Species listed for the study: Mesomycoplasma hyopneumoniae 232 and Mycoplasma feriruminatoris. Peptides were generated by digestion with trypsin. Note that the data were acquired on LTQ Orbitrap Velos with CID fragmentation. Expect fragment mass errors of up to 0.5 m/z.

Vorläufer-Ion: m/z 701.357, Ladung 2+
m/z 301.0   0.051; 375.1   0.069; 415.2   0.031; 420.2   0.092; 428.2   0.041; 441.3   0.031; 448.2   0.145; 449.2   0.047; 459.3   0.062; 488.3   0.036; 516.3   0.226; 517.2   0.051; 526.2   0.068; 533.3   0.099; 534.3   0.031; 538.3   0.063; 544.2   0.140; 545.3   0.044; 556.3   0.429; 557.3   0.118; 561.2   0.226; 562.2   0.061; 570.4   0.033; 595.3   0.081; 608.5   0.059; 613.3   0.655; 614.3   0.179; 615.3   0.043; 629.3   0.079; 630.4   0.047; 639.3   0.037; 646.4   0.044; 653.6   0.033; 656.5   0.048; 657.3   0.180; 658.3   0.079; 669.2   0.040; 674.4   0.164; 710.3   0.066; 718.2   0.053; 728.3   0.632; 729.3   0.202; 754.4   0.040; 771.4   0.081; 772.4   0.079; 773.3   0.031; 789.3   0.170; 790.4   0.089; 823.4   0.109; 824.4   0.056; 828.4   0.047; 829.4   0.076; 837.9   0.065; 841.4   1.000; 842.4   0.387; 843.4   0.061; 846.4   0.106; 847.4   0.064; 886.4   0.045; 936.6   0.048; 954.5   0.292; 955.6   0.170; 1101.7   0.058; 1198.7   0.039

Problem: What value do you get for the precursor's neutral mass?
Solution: That works out to 1400.699 Da: (m/z − 1.00728) × 2.

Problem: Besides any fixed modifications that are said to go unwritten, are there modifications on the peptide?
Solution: No, none to report.

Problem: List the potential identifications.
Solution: GENFILDGPPGTGK (confident, 99%)

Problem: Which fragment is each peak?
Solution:
b3 301.0
a4 420.2
y5-18 441.3
b4 448.2
b4 M+1 449.2
y5 459.3
a5 533.3
y6-18 538.3
b5-17 544.2
b5-17 M+1 545.3
y6 556.3
y6 M+1 557.3
b5 561.2
b5 M+1 562.2
y7-18 595.3
y7 613.3
y7 M+1 614.3
a6 646.4
b6-17 657.3
b6-17 M+1 658.3
b6 674.4
y8-18 710.3
y8 728.3
y8 M+1 729.3
b7-18 771.4
b7 789.3
b7 M+1 790.4
y9-18 823.4
b8-18 828.4
b8-17 829.4
y9 841.4
y9 M+1 842.4
b8 846.4
b8 M+1 847.4
y10-18 936.6
y10 954.5
y10 M+1 955.6
y11 1101.7

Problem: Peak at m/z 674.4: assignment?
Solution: Peak m/z 674.4 -> b6: the first 6 residues (GENFIL), charge 1+.

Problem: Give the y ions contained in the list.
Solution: y5, y6, y7, y8, y9, y10 and y11.